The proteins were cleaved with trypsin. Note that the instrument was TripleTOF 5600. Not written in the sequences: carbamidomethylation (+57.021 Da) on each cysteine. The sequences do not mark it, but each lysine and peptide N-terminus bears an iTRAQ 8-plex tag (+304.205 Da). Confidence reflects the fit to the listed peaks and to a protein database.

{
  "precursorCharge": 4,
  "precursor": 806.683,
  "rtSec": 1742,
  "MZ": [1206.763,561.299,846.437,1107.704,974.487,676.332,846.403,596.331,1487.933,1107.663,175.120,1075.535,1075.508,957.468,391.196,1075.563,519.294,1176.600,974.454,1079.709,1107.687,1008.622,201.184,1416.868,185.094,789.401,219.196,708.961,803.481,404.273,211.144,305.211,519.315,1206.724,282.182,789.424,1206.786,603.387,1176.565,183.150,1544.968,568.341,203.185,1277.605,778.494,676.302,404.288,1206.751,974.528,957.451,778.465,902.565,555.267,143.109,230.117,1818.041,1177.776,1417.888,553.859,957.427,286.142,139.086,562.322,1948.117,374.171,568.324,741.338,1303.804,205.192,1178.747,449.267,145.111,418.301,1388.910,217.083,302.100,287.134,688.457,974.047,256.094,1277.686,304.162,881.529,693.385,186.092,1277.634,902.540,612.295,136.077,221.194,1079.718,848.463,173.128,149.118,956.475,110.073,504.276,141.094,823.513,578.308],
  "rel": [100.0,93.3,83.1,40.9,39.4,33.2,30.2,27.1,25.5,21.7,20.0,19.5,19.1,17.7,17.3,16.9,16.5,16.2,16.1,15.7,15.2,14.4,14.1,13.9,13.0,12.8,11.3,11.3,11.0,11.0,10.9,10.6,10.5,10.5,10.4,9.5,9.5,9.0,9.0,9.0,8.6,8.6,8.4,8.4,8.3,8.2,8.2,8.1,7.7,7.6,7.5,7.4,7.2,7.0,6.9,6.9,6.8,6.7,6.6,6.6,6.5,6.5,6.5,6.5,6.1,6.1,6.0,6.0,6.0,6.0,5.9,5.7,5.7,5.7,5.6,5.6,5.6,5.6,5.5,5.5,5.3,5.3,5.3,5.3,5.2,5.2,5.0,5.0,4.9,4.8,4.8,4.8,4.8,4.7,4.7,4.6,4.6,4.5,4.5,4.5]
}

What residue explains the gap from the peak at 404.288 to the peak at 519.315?
The residue mass of aspartate (D) is 115.027, which matches the gap of 115.027.

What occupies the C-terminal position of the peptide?
That is arginine (R).

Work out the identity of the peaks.
175.120: y1 +R
304.162: y2 +E
391.196: y3 +S
504.276: y4 +L
561.299: y5 +G
676.332: y6 +D
789.401: y7 +L
846.437: y8 +G
974.487: y9 +Q
1075.535: y10 +T
1176.600: y11 +T
1277.634: y12 +T
404.288: b1 +V
519.315: b2 +D
1008.622: b4 +KG
1107.704: b5 +V
1206.763: b6 +V
1303.804: b7 +P
708.961: b8 2+ +L
1487.933: b9 +A
1544.968: b10 +G
823.513: b11 2+ +T
1818.041: b13 +DG
974.047: b14 2+ +E
287.134: y2-NH3
374.171: y3-NH3
956.475: y9-H2O
957.468: y9-NH3
1079.709: a5
183.150: int PL-CO
211.144: int PL
217.083: int TD
282.182: int PLA
286.142: int GLD
302.100: int DGE
305.211: intact tag

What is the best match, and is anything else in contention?
VDKGVVPLAGTDGETTTQGLDGLSER (0.99)